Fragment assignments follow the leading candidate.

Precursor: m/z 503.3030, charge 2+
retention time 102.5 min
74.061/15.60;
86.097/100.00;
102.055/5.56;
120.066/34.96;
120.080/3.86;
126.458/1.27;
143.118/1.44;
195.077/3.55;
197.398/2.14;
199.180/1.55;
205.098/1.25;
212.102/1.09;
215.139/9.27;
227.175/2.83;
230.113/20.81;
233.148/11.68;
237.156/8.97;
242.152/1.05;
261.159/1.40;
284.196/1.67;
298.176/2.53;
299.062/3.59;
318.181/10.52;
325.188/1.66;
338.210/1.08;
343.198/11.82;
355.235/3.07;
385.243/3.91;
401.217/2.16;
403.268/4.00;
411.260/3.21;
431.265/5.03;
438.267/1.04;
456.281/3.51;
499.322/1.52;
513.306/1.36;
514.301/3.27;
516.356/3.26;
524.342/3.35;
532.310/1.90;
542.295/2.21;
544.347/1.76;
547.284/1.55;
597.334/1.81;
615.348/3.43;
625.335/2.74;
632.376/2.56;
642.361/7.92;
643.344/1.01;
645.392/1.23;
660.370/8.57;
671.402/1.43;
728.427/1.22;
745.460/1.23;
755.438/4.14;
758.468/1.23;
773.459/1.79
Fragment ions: 120.066 -> y1 | 233.148 -> y2 | 230.113 -> b2 | 343.198 -> b3 | 456.281 -> b4 | 660.370 -> b6 | 773.459 -> b7 | 102.055 -> y1-H2O | 215.139 -> y2-H2O | 385.243 -> y4-H2O | 532.310 -> y5-H2O | 645.392 -> y6-H2O | 212.102 -> b2-H2O | 325.188 -> b3-H2O | 438.267 -> b4-H2O | 642.361 -> b6-H2O | 643.344 -> b6-NH3 | 755.438 -> b7-H2O | 74.061 -> a1 | 632.376 -> a6 | 745.460 -> a7 | 199.180 -> int LL-CO | 205.098 -> int FG | 227.175 -> int LL | 242.152 -> int QL | 261.159 -> int LF | 284.196 -> int GLL | 318.181 -> int LFG | 355.235 -> int QLL | 431.265 -> int LLFG | 86.097 -> immonium L/I | 120.080 -> immonium F
Best candidate: TQLLFGLLT (0.99)
Calculated mass: 1004.5906 Da
Precursor mass error: +0.8 ppm
Share of listed intensity explained: 82%
Bonds covered: 6 of 8
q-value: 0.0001
Protein match: Conserved oligomeric Golgi complex subunit 1 (SMACR_06692, A0A8S8ZFS6)
Organism: Sordaria macrospora
Precursor neutral mass: 1004.591 Da
Stretches of unproven order: T1-Q2, F5-G6

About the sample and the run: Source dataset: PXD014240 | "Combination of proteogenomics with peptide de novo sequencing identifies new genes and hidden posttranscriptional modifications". The sample was sourced from Sordaria macrospora. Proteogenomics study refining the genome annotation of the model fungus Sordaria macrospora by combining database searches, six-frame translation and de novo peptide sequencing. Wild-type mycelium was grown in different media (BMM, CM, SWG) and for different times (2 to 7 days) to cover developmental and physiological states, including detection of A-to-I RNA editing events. Sample details: strain: R19027 (wild type); genotype: wild type; genome: PRJNA391581; material: mycelium; time: 7 days; medium: BMM liquid medium; method: trypsin digestion, pH 8. Digestion enzyme: trypsin.